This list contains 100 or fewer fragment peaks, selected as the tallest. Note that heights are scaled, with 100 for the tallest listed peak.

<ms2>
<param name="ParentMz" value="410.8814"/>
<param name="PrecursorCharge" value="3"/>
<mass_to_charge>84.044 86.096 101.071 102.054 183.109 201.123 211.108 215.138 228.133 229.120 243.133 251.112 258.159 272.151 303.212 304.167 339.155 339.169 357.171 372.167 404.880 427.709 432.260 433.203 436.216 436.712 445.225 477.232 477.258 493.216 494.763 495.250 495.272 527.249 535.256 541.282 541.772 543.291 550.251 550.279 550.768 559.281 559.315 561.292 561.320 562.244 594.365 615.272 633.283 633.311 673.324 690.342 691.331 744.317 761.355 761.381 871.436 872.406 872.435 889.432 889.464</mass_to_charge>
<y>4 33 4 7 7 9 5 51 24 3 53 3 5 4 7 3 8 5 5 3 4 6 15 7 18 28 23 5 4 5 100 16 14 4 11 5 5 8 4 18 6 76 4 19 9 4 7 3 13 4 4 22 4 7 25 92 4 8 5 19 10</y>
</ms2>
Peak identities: 303.212 y2+, 432.260 y3+, 561.292 y4+, 690.342 y5+, 761.381 y6+, 889.432 y7+, 445.225 y7++, 494.763 y8++, 559.281 y9++, 243.133 b2+, 543.291 y4-H2O+, 272.151 y4-H2O++, 673.324 y5-NH3+, 871.436 y7-H2O+, 872.406 y7-NH3+, 436.216 y7-H2O++, 436.712 y7-NH3++, 550.279 y9-H2O++, 550.768 y9-NH3++, 215.138 a2+, 404.880 parent-H2O+++, 201.123 int EV-CO, 211.108 int EV-H2O, 228.133 int VQ, 229.120 int EV, 84.044 Imm-E-H2O, 86.096 Imm-L/I, 101.071 Imm-Q, 102.054 Imm-E
ID: LEVQAEEERK
Chance of being right: 99%
Alternative assignments: none in contention
Modified residues: none; Theoretical neutral mass: 1229.6252 Da; Bond coverage: 8 of 9; Protein: Pinin (PNN, Q9H307); Protein positions: 177-186; Order taken from the database: R9-K10

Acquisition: The sample was prepared from Homo sapiens. Recorded for this sample: material: induced pluripotent stem cells; strain: 32R1-P32. Protease for the digest: trypsin. The measurements were made on TripleTOF 5600.